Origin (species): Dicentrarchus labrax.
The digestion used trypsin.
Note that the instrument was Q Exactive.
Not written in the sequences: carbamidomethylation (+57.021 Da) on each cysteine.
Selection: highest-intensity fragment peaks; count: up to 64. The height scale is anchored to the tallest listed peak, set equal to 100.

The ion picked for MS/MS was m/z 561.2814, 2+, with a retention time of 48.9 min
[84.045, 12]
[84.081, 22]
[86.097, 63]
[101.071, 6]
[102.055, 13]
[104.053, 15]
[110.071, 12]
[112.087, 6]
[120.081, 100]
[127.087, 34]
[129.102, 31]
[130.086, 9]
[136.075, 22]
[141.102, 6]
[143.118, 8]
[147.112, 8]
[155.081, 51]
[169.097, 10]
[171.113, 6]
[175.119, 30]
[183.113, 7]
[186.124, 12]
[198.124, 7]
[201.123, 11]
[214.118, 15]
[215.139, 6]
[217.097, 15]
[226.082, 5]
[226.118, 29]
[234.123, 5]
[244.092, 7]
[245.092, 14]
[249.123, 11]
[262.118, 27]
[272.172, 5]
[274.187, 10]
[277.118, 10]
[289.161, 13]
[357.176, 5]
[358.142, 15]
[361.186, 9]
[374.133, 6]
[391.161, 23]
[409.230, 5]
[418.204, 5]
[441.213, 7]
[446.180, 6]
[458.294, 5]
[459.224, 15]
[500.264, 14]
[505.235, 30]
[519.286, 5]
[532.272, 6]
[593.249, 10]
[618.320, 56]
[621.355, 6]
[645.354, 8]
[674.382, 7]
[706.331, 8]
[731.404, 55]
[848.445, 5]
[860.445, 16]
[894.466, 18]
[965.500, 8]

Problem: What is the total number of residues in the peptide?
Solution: It has 9 residues.

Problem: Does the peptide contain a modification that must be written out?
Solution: No, none to report.

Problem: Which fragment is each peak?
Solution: immonium F at 120.081 | immonium L/I at 86.097 | y5 at 618.320 | y6 at 731.404 | y1 at 175.119 | y4 at 505.235 | b2 at 262.118 | b3 at 391.161 | y7 at 860.445 | b2-NH3 at 245.092 | immonium E at 102.055 | y2 at 289.161 | immonium E-H2O at 84.045 | int. LS at 201.123 | int. NE at 244.092 | int. LS-H2O at 183.113 | b3-NH3 at 374.133 | immonium R-NH3 at 112.087 | a2 at 234.123 | y3 at 418.204 | int. NEI at 357.176 | int. NE-H2O at 226.082

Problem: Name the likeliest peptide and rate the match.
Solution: FNEILSENR
Match confidence: near certain
Probably mixed in: RCEFIMEVTDKTR (3+), giving b3 at 446.180 | y4 at 519.286 | b4 at 593.249 | b5 at 706.331 | y7 at 848.445